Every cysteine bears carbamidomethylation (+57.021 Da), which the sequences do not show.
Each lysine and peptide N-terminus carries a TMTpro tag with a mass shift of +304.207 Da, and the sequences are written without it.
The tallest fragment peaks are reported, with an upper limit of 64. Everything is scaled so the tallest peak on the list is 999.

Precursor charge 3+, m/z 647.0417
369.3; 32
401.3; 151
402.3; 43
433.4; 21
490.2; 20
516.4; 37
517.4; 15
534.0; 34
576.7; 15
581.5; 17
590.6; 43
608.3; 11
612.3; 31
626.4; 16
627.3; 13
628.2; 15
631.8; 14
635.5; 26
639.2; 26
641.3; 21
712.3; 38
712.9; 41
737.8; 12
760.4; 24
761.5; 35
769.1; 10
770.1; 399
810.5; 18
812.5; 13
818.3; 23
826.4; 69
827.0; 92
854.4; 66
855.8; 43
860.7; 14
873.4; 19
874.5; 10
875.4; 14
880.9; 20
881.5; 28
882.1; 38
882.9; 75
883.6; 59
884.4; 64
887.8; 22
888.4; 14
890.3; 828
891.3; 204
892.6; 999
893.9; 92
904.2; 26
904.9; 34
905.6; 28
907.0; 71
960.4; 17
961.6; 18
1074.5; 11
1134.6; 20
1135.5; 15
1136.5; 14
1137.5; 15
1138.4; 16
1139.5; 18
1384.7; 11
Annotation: y(3) +LIR at 401.3, y(4) +D at 516.4, y(6) +DE at 760.4, b(1)++ +K at 369.3, b(2)++ +Q at 433.4, b(4)++ +NS at 534.0, b(5)++ +L at 590.6, b(8)++ +DED at 770.1, b(9)++ +L at 826.4, b(10)++ +I at 882.9, y(3) isotope at 402.3, y(4) isotope at 517.4
Rank 1: KQNSLDEDLIR
Probability correct: 99%
Elemental formula: C71[13C]14H145N19[15N]4O27 | Calculated mass: 1938.1031 Da | Precursor mass error: +0.1 ppm | Matched intensity: 22% | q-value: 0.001 | Measured neutral mass: 1938.103 Da | Termini: one end was not made by the enzyme | Order not fixed by the main ion series: N3-S4, D6-E7

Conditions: Sample species: Mus musculus. Sample details: material: retina; mixed conditions: nine mouse strains at 4, 12 and 18 months, both sexes, plus pooled carrier channel. The peptides result from digestion with trypsin. Fragment spectra were generated by CID and measured on Orbitrap Eclipse. The fragment scans are low resolution (about ±0.5 m/z).